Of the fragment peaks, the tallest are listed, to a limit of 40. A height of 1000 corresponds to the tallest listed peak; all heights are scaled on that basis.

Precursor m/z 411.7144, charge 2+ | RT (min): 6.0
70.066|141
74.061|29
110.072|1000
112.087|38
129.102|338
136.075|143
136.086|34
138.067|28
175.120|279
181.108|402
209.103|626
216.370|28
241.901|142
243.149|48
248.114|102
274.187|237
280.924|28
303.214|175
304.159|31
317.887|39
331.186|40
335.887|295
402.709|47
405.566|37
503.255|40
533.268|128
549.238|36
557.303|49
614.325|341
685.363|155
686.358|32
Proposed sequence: HAGPGEVR 99%
Mods: none
Formula: C34H55N13O11
Backbone bonds with an ion: 5 of 7
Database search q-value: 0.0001
Order not fixed by the main ion series: P4-E6
Fragment assignments:
  70.07 immonium P
  110.07 immonium H
  112.09 immonium R-17
  175.12 y1
  181.11 a2
  209.10 b2
  248.11 b3-18
  274.19 y2
  402.71 prec-18^2+
  549.24 b6
  557.30 y5
  614.33 y6
  685.36 y7

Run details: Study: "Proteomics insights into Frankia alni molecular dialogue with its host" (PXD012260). The material is from Frankia alni ACN14a. Digestion was done with trypsin. Spectra were acquired on Q Exactive.